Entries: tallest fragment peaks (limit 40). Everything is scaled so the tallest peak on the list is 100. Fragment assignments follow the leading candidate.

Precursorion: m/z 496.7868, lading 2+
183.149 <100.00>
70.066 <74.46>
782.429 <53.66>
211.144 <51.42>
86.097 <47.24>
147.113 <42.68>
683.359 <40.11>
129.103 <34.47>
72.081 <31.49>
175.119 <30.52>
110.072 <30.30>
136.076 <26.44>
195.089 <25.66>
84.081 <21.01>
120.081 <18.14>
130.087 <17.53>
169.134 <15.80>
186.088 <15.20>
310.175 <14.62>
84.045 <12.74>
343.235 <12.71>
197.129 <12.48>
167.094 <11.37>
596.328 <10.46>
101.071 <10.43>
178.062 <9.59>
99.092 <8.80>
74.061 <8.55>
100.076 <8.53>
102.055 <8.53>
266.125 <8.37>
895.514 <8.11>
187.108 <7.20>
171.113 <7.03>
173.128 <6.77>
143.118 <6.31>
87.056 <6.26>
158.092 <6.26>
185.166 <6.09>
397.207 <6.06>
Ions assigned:
immonium P: 70.066
immonium V: 72.081
immonium L/I: 86.097
immonium H: 110.072
int(GI-CO): 143.118
y1-NH3: 158.092
int(HG-CO): 167.094
int(GI): 171.113
y1: 175.119
a2: 183.149
int(VS): 187.108
int(HG): 195.089
b2: 211.144
y6: 596.328
y7: 683.359
y8: 782.429
y9: 895.514
Candidates:
  PIVSGGIHGR (high)
Formula: C43H73N15O12 | Calculated mass: 991.5563 Da | Mass error: +2.8 ppm | Bond coverage: 5 of 9 | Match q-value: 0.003 | Source protein: Glutamate dehydrogenase (gdh-1, Q23621) | Measured neutral mass: 991.559 Da | Residues whose order the peaks leave open: G5-G9

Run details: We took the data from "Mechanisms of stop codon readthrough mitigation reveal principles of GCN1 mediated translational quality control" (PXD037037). Species listed for the study: Caenorhabditis elegans and Homo sapiens. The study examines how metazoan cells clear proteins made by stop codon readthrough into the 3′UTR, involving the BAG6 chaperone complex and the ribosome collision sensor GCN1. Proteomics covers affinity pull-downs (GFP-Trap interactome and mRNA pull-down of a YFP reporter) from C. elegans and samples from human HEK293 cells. Proteolysis was carried out with trypsin. Note that the data were acquired on Q Exactive HF with HCD fragmentation.